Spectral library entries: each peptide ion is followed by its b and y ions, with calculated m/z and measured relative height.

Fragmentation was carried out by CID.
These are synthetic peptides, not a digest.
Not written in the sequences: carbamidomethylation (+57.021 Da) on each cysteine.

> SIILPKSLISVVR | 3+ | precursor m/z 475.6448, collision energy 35
[201.123, 12] [b2]  [230.648, 2] [y4++]  [274.187, 2] [y2]  [287.190, 2] [y5++]
[314.207, 5] [b3]  [343.732, 1] [y6++]  [373.256, 2] [y3]  [426.781, 1] [b8++]
[427.292, 5] [b4]  [460.288, 12] [y4]  [499.821, 12] [y9++]  [526.839, 2] [b10++]
[556.364, 13] [y10++]  [573.372, 2] [y5]  [612.906, 100] [y11++]  [739.471, 10] [b7]
[852.555, 5] [b8]

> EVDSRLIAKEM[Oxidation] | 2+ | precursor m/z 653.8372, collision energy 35
[294.143, 1] [b5++]  [295.096, 8] [y2]  [423.191, 18] [y3]  [431.177, 1] [b4]
[442.745, 2] [b8++]  [482.268, 100] [y8++]  [494.228, 31] [y4]  [506.793, 4] [b9++]
[539.782, 8] [y9++]  [571.314, 69] [b10++]  [587.278, 5] [b5]  [589.316, 18] [y10++]
[607.312, 6] [y5]  [700.362, 5] [b6]  [720.396, 4] [y6]  [813.446, 39] [b7]
[884.484, 31] [b8]  [963.529, 5] [y8]  [1012.579, 40] [b9]  [1078.556, 4] [y9]
[1141.621, 7] [b10]

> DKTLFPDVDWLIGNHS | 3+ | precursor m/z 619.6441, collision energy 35
[243.109, 4] [y2]  [244.129, 3] [b2]  [357.152, 9] [y3]  [409.208, 2] [b7++]
[414.173, 89] [y4]  [458.261, 11] [b4]  [471.227, 2] [y8++]  [520.762, 1] [y9++]
[527.257, 92] [y5]  [578.275, 3] [y10++]  [605.329, 35] [b5]  [609.295, 1] [b10++]
[626.801, 20] [y11++]  [640.341, 30] [y6]  [665.838, 46] [b11++]  [700.336, 19] [y12++]
[702.382, 1] [b6]  [722.380, 100] [b12++]  [750.890, 18] [b13++]  [756.878, 1] [y13++]
[807.402, 7] [y14++]  [817.409, 5] [b7]  [826.421, 7] [y7]  [871.449, 1] [y15++]
[876.441, 31] [b15++]  [916.477, 5] [b8]  [941.448, 6] [y8]  [1031.504, 8] [b9]
[1217.584, 5] [b10]  [1330.668, 4] [b11]

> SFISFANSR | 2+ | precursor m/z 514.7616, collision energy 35
[175.119, 1] [y1]  [235.108, 49] [b2]  [262.151, 4] [y2]  [348.192, 31] [b3]
[376.194, 17] [y3]  [397.711, 36] [y7++]  [435.224, 15] [b4]  [447.231, 41] [y4]
[471.246, 3] [y8++]  [582.292, 9] [b5]  [594.299, 30] [y5]  [653.329, 8] [b6]
[681.331, 100] [y6]  [767.372, 2] [b7]  [794.416, 62] [y7]  [854.404, 1] [b8]

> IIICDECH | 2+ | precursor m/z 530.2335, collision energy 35
[227.175, 30] [b2]  [316.107, 3] [y2]  [340.259, 6] [b3]  [417.149, 48] [y6++]
[445.150, 3] [y3]  [473.691, 4] [y7++]  [500.290, 3] [b4]  [560.177, 10] [y4]
[615.317, 3] [b5]  [720.208, 32] [y5]  [744.360, 1] [b6]  [833.292, 100] [y6]
[946.376, 3] [y7]

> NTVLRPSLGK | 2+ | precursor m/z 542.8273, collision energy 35
[204.134, 12] [y2]  [216.098, 22] [b2]  [315.166, 16] [b3]  [317.218, 5] [y3]
[385.748, 4] [y7++]  [404.250, 2] [y4]  [428.250, 3] [b4]  [435.282, 58] [y8++]
[441.264, 1] [b8++]  [469.775, 5] [b9++]  [485.806, 27] [y9++]  [501.303, 43] [y5]
[584.352, 40] [b5]  [657.404, 36] [y6]  [681.404, 1] [b6]  [768.436, 6] [b7]
[770.488, 100] [y7]  [869.557, 60] [y8]  [881.520, 28] [b8]  [938.542, 25] [b9]
[970.604, 2] [y9]

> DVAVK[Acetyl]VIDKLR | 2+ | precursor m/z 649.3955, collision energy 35
[215.103, 10] [b2]  [286.140, 19] [b3]  [288.203, 4] [y2]  [385.208, 11] [b4]
[416.298, 100] [y3]  [457.295, 16] [y7++]  [506.829, 27] [y8++]  [531.325, 18] [y4]
[542.348, 63] [y9++]  [555.314, 19] [b5]  [591.882, 19] [y10++]  [644.409, 12] [y5]
[654.382, 10] [b6]  [743.477, 45] [y6]  [767.466, 12] [b7]  [882.493, 21] [b8]
[913.583, 55] [y7]  [1010.588, 1] [b9]  [1012.651, 14] [y8]  [1083.688, 10] [y9]
[1123.672, 8] [b10]

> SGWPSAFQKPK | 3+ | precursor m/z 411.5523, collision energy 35
[145.061, 2] [b2]  [186.634, 4] [y3++]  [331.140, 16] [b3]  [403.232, 1] [y7++]
[451.758, 100] [y8++]  [544.798, 16] [y9++]  [573.309, 6] [y10++]

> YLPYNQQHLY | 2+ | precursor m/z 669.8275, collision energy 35
[277.155, 3] [b2]  [344.674, 12] [y5++]  [432.224, 4] [y3]  [531.754, 100] [y8++]
[579.291, 15] [b9++]  [588.296, 2] [y9++]  [651.314, 4] [b5]  [802.384, 2] [y6]
[1062.500, 14] [y8]  [1157.574, 19] [b9]

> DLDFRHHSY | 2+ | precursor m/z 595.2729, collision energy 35
[182.081, 2] [y1]  [229.118, 2] [b2]  [269.113, 11] [y2]  [344.145, 6] [b3]
[406.172, 19] [y3]  [423.704, 55] [y6++]  [461.220, 47] [b7++]  [481.217, 19] [y7++]
[491.214, 6] [b4]  [504.736, 100] [b8++]  [537.759, 47] [y8++]  [543.231, 13] [y4]
[647.315, 13] [b5]  [699.332, 4] [y5]  [784.374, 47] [b6]  [846.401, 6] [y6]
[921.433, 17] [b7]  [961.427, 9] [y7]

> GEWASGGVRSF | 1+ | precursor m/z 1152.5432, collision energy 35
[409.219, 1] [y3]  [565.309, 2] [y5]  [588.241, 1] [b6]  [622.331, 2] [y6]
[645.263, 1] [b7]  [709.363, 2] [y7]  [744.331, 4] [b8]  [780.400, 3] [y8]
[900.432, 24] [b9]  [966.479, 100] [y9]  [987.464, 12] [b10]

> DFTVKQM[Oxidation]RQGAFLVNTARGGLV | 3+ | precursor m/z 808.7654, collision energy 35
[263.103, 1] [b2]  [364.150, 3] [b3]  [501.314, 1] [y5]  [572.352, 4] [y6]
[573.835, 2] [y11++]  [639.817, 2] [b11++]  [673.399, 7] [y7]  [701.894, 1] [y14++]
[713.351, 4] [b12++]  [719.372, 2] [b6]  [769.893, 37] [b13++]  [779.944, 4] [y15++]
[787.442, 100] [y8]  [819.427, 2] [b14++]  [853.462, 5] [y16++]  [876.448, 5] [b15++]
[886.510, 19] [y9]  [917.491, 16] [y17++]  [981.539, 17] [y18++]  [999.595, 13] [y10]
[1022.509, 1] [b8]  [1031.073, 6] [y19++]  [1040.542, 1] [b18++]  [1081.597, 6] [y20++]
[1097.563, 2] [b20++]  [1146.663, 6] [y11]  [1154.105, 3] [b21++]  [1274.722, 2] [y13]

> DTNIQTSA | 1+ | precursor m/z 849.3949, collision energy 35
[331.125, 9] [b3]  [406.193, 36] [y4]  [444.209, 39] [b4]  [519.277, 9] [y5]
[572.267, 41] [b5]  [633.320, 6] [y6]  [673.315, 91] [b6]  [734.368, 2] [y7]
[760.347, 100] [b7]